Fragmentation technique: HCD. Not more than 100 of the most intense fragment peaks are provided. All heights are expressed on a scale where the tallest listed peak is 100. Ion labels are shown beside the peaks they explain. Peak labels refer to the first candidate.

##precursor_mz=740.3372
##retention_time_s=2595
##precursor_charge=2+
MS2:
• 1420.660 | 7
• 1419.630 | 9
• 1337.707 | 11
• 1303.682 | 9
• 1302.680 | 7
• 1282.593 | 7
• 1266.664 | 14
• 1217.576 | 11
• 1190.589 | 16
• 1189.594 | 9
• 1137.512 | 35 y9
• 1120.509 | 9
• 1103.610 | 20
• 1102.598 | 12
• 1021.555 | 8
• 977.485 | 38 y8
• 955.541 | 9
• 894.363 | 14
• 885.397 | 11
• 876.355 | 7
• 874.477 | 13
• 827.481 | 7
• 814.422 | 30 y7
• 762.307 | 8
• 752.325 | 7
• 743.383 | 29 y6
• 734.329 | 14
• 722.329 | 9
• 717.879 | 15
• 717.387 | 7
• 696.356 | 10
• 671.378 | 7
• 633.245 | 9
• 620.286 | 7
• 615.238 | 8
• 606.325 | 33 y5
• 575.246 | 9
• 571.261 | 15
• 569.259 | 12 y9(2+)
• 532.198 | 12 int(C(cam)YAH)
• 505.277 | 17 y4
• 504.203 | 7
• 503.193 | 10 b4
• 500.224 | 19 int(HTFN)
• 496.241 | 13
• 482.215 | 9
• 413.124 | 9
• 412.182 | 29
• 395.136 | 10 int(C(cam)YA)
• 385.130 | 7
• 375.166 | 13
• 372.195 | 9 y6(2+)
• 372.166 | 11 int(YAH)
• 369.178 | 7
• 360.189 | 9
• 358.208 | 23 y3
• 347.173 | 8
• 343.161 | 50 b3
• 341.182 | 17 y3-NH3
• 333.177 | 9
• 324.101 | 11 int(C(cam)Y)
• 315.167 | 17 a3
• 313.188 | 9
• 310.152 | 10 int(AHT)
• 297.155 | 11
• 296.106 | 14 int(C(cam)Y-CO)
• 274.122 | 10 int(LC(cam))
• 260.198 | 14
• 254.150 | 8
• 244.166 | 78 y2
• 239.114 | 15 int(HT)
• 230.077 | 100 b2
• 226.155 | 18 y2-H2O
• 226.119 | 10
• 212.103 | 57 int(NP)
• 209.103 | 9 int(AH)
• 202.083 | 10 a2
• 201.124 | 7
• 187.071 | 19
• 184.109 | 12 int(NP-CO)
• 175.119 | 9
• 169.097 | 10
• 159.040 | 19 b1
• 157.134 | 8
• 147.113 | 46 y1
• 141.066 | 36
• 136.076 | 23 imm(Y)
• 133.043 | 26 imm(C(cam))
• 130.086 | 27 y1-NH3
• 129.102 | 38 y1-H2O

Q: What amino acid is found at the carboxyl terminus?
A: Lysine (K)

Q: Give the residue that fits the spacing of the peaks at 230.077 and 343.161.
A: The distance between the peaks is 113.084, which fits the residue mass of leucine or isoleucine (L/I), 113.084.

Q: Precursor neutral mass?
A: Neutral mass: 1478.660 Da; formula: (m/z − 1.00728) × 2.

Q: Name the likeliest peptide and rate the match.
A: (carb)-DALC(cam)YAHTFNPK
Certainty: 99%

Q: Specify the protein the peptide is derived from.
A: Cytosol aminopeptidase (LAP3, P28838), residues 373 to 384.

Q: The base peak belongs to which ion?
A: For m/z 230.077, the assignment is b2: the first 2 residues (DA), charge 1+.

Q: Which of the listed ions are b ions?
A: b1, b2, b3 and b4.

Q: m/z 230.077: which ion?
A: m/z 230.077 represents b2, namely the first 2 residues (DA), charge 1+.